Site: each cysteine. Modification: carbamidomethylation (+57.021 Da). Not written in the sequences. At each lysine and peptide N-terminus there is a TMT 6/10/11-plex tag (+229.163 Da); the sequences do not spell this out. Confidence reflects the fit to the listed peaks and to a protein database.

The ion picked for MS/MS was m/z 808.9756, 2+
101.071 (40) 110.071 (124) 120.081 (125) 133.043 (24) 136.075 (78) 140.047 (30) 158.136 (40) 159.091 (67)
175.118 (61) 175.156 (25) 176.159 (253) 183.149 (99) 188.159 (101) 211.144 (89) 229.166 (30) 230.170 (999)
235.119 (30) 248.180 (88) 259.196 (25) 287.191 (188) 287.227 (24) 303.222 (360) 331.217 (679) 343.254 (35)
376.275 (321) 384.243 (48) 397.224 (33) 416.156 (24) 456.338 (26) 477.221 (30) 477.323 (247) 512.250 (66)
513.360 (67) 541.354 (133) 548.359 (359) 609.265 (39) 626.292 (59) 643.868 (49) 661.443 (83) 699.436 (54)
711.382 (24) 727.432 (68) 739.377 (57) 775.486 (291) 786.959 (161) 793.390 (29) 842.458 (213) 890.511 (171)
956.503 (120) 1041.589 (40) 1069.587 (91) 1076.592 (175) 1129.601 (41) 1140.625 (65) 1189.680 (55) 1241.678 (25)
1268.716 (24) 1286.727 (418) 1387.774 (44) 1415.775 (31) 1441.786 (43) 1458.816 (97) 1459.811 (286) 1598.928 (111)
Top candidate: TPLWDNIATK
Confidence in the match: almost certain
Monoisotopic mass: 1615.9339 Da | Matched intensity: 71% | Backbone bonds with an ion: 9 of 9 | Observed mass: 1615.937 Da | Order not fixed by the main ion series: none
Explained peaks:
- 159.091: imm W
- 183.149: PL-CO internal
- 211.144: PL internal
- 230.170: cleaved tag
- 303.222: a1
- 331.217: b1
- 376.275: y1
- 397.224: PLW internal
- 416.156: WDN internal
- 477.323: y2
- 512.250: PLWD internal
- 513.360: a3
- 541.354: b3
- 548.359: y3
- 626.292: PLWDN internal
- 643.868: y9²⁺
- 661.443: y4
- 699.436: a4
- 727.432: b4
- 739.377: PLWDNI internal
- 775.486: y5
- 842.458: b5
- 890.511: y6
- 956.503: b6
- 1041.589: a7
- 1069.587: b7
- 1076.592: y7
- 1140.625: b8
- 1189.680: y8
- 1241.678: b9
- 1268.716: y9-H2O
- 1286.727: y9

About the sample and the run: The origin of the sample is Nematostella vectensis. Sample conditions: material: decellularized mesoglea (extracellular matrix). Peptides were produced with trypsin as the protease. Note that the instrument was Q Exactive.